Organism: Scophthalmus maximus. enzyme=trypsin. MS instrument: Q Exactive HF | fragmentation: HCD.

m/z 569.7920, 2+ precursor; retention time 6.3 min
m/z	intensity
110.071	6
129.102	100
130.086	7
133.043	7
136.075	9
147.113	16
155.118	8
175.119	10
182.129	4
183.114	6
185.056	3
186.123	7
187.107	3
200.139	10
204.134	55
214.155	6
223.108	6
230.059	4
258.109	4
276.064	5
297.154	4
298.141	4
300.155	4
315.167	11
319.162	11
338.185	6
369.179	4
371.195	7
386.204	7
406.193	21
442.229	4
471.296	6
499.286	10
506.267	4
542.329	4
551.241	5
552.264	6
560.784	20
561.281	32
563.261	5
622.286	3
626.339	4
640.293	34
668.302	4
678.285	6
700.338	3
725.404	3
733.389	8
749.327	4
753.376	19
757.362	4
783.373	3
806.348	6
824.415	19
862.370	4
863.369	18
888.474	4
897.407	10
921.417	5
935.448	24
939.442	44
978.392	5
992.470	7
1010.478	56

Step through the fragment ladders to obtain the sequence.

The precursor, m/z 569.7920 with charge state 2+, has neutral mass 1137.569 Da.

y ions read from the C-terminal end; the starting point is water plus a proton (19.018):
y1 147.113: +128.095 = K
y2 204.134: +57.021 = G
y3 319.162: +115.028 = D
y4 406.193: +87.031 = S
y6 640.293: +234.100 = perhaps A + Y, or F + S, or H + P (order unknown)
y7 753.376: +113.083 = L/I
y8 824.415: +71.039 = A
y9 939.442: +115.027 = D
y10 1010.478: +71.036 = A
Delta mass, final y ion to intact peptide (MH+): 128.10 = K

b series, read from the N-terminus, beginning at a proton (1.007):
b2 200.139: +199.132 = perhaps A + K (order unknown)
b3 315.167: +115.028 = D
b4 386.204: +71.037 = A
b5 499.286: +113.082 = L/I
b7 733.389: +234.103 = perhaps A + Y, or F + S, or H + P (order unknown)
b9 935.448: +202.059 = perhaps A + M, or D + S (order unknown)
b10 992.470: +57.022 = G
From the final b ion to the whole peptide (MH+ minus water): 128.10 = K

Reading, N- to C-terminus: KADAL(234.103 Da)SDGK (unresolved stretches are given as masses). L = Leu or Ile.

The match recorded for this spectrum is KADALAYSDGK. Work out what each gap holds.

234.103 = AY (calculated 234.100)
Peptide mass: 1137.567 Da (calculated).

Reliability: very high, 99%
Peaks accounted for: 147.113: y1+, 204.134: y2+, 319.162: y3+, 406.193: y4+, 640.293: y6+, 753.376: y7+, 824.415: y8+, 939.442: y9+, 1010.478: y10+, 200.139: b2+, 315.167: b3+, 386.204: b4+, 499.286: b5+, 733.389: b7+, 935.448: b9+, 992.470: b10+, 129.102: y1-H2O+, 130.086: y1-NH3+, 186.123: y2-H2O+, 187.107: y2-NH3+, 551.241: y5-H2O+, 622.286: y6-H2O+, 182.129: b2-H2O+, 183.114: b2-NH3+, 297.154: b3-H2O+, 298.141: b3-NH3+, 369.179: b4-NH3+, 471.296: a5+, 560.784: parent-H2O++, 561.281: parent-NH3++, 258.109: int. ADA, 300.155: int. DAL, 371.195: int. ADAL, 136.075: imm. Y